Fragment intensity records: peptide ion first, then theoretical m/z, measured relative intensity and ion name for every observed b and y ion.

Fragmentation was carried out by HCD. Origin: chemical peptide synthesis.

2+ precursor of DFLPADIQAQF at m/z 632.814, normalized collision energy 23
166.086 = 230 "y1"
263.103 = 719 "b2"
294.145 = 120 "y2"
365.182 = 80 "y3"
376.187 = 400 "b3"
473.239 = 20 "b4"
493.241 = 110 "y4"
544.277 = 30 "b5"
606.325 = 50 "y5"
659.304 = 70 "b6"
721.352 = 10 "y6"
772.388 = 120 "b7"
792.389 = 10 "y7"
889.441 = 999 "y8"
900.446 = 100 "b8"
971.483 = 110 "b9"
1002.525 = 60 "y9"
1099.542 = 100 "b10"

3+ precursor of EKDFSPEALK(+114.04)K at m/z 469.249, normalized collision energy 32
147.113 = 90 "y1"
251.671 = 20 "y3++"
258.145 = 40 "b2"
287.190 = 30 "y4++"
352.666 = 40 "b6++"
373.172 = 80 "b3"
389.251 = 629 "y2"
400.237 = 440 "y6++"
443.753 = 20 "y7++"
502.335 = 490 "y3"
520.240 = 40 "b4"
573.372 = 999 "y4"
607.272 = 240 "b5"
702.414 = 370 "y5"
704.325 = 20 "b6"
799.467 = 250 "y6"
833.368 = 70 "b7"
886.499 = 20 "y7"
904.405 = 30 "b8"

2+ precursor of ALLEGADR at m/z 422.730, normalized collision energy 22
175.119 = 30 "y1"
185.128 = 539 "b2"
290.146 = 10 "y2"
298.213 = 150 "b3"
330.669 = 400 "y6++"
361.183 = 30 "y3"
387.211 = 60 "y7++"
418.204 = 519 "y4"
427.255 = 50 "b4"
547.247 = 659 "y5"
660.331 = 999 "y6"
773.415 = 10 "y7"

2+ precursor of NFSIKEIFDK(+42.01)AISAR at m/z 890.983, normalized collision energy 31
175.119 = 60 "y1"
246.156 = 30 "y2"
262.119 = 589 "b2"
333.188 = 180 "y3"
349.151 = 240 "b3"
517.309 = 110 "y5"
660.370 = 350 "y11++"
687.415 = 450 "y6"
716.912 = 70 "y12++"
719.372 = 240 "b6"
760.428 = 200 "y13++"
802.442 = 140 "y7"
832.456 = 50 "b7"
833.962 = 60 "y14++"
949.510 = 719 "y8"
1062.594 = 629 "y9"
1191.637 = 999 "y10"
1319.732 = 799 "y11"
1432.816 = 130 "y12"
1519.848 = 180 "y13"

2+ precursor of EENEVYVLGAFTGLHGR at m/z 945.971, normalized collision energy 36
175.119 = 190 "y1"
232.140 = 210 "y2"
259.092 = 190 "b2"
369.199 = 140 "y3"
373.135 = 280 "b3"
502.178 = 370 "b4"
539.305 = 150 "y5"
601.246 = 100 "b5"
640.353 = 120 "y6"
787.421 = 210 "y7"
858.458 = 180 "y8"
915.480 = 999 "y9"
1028.564 = 979 "y10"
1127.632 = 500 "y11"
1290.695 = 899 "y12"
1389.764 = 120 "y13"

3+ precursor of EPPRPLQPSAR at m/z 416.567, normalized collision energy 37
175.119 = 290 "y1"
215.624 = 80 "y4++"
246.156 = 50 "y2"
333.188 = 170 "y3"
430.241 = 999 "y4"
462.772 = 40 "y8++"
511.299 = 320 "y9++"
558.299 = 70 "y5"
559.825 = 10 "y10++"
671.383 = 30 "y6"
768.436 = 170 "y7"

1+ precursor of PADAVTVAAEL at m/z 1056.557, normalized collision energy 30
169.097 = 70 "b2"
284.124 = 569 "b3"
355.161 = 999 "b4"
454.230 = 599 "b5"
555.277 = 410 "b6"
654.346 = 120 "b7"
725.383 = 170 "b8"
796.420 = 60 "b9"
925.463 = 70 "b10"

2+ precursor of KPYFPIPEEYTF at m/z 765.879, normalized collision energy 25
166.086 = 220 "y1"
226.155 = 50 "b2"
267.134 = 769 "y2"
389.218 = 50 "b3"
422.242 = 10 "b7++"
430.197 = 90 "y3"
486.763 = 10 "b8++"
536.287 = 200 "b4"
551.284 = 160 "b9++"
559.240 = 30 "y4"
632.816 = 190 "b10++"
683.340 = 440 "b11++"
746.424 = 999 "b6"
785.335 = 569 "y6"
843.476 = 30 "b7"
898.419 = 10 "y7"
972.519 = 160 "b8"
995.472 = 80 "y8"
1101.562 = 569 "b9"
1142.540 = 20 "y9"
1264.625 = 749 "b10"
1365.672 = 110 "b11"

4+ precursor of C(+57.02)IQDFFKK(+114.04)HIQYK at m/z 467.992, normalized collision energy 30
147.113 = 639 "y1"
274.122 = 519 "b2"
276.163 = 120 "y4++"
310.176 = 619 "y2"
438.235 = 420 "y3"
451.587 = 789 "y9+++"
465.761 = 200 "y6++"
489.930 = 380 "y10+++"
517.208 = 320 "b4"
529.809 = 849 "y7++"
532.616 = 420 "y11+++"
551.319 = 539 "y4"
570.310 = 500 "y12+++"
603.343 = 999 "y8++"
676.877 = 609 "y9++"
688.378 = 340 "y5"
734.391 = 949 "y10++"
798.420 = 270 "y11++"
930.516 = 210 "y6"

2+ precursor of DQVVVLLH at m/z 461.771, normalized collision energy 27
156.077 = 340 "y1"
244.093 = 999 "b2"
269.161 = 200 "y2"
290.694 = 10 "y5++"
340.229 = 10 "y6++"
343.161 = 250 "b3"
382.245 = 180 "y3"
442.230 = 40 "b4"
481.313 = 310 "y4"
541.298 = 10 "b5"
580.382 = 549 "y5"
679.450 = 440 "y6"

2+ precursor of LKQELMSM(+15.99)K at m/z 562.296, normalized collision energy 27
147.113 = 100 "y1"
242.186 = 639 "b2"
294.148 = 40 "y2"
370.245 = 220 "b3"
381.180 = 140 "y3"
441.707 = 40 "y7++"
499.287 = 70 "b4"
505.754 = 809 "y8++"
512.221 = 160 "y4"
612.372 = 50 "b5"
625.305 = 180 "y5"
743.412 = 50 "b6"
754.347 = 300 "y6"
830.444 = 10 "b7"
882.406 = 999 "y7"
977.479 = 40 "b8"
1010.501 = 20 "y8"

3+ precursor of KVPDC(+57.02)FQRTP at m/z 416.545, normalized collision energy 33
116.071 = 384 "y1"
217.118 = 61 "y2"
228.171 = 246 "b2"
325.223 = 46 "b3"
373.219 = 430 "y3"
440.250 = 231 "b4"
501.278 = 999 "y4"
510.732 = 31 "y8++"
516.258 = 15 "b8++"
600.281 = 138 "b5"
648.346 = 338 "y5"
808.377 = 61 "y6"
923.404 = 46 "y7"

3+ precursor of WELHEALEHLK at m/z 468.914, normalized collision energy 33
147.113 = 440 "y1"
199.132 = 120 "y3++"
260.197 = 509 "y2"
263.653 = 40 "y4++"
283.640 = 30 "b4++"
316.129 = 120 "b2"
320.195 = 100 "y5++"
348.161 = 30 "b5++"
355.713 = 50 "y6++"
397.256 = 569 "y3"
420.235 = 20 "y7++"
429.213 = 20 "b3"
488.764 = 999 "y8++"
526.298 = 609 "y4"
545.306 = 330 "y9++"
566.272 = 60 "b4"
573.272 = 40 "b9++"
609.828 = 450 "y10++"
629.814 = 30 "b10++"
639.382 = 410 "y5"
710.420 = 579 "y6"
766.352 = 70 "b6"
839.462 = 619 "y7"
879.436 = 40 "b7"
976.521 = 120 "y8"
1008.479 = 70 "b8"

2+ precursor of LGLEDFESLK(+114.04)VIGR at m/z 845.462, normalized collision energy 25
175.119 = 140 "y1"
232.140 = 999 "y2"
284.197 = 250 "b3"
345.224 = 440 "y3"
413.239 = 250 "b4"
444.293 = 569 "y4"
528.266 = 300 "b5"
675.335 = 270 "b6"
686.431 = 410 "y5"
703.867 = 490 "y11++"
760.409 = 360 "y12++"
788.920 = 559 "y13++"
799.515 = 410 "y6"
804.377 = 280 "b7"
886.547 = 709 "y7"
891.409 = 200 "b8"
1015.589 = 979 "y8"
1162.658 = 500 "y9"
1246.631 = 300 "b10"
1277.685 = 769 "y10"
1345.700 = 310 "b11"
1406.727 = 230 "y11"
1458.784 = 440 "b12"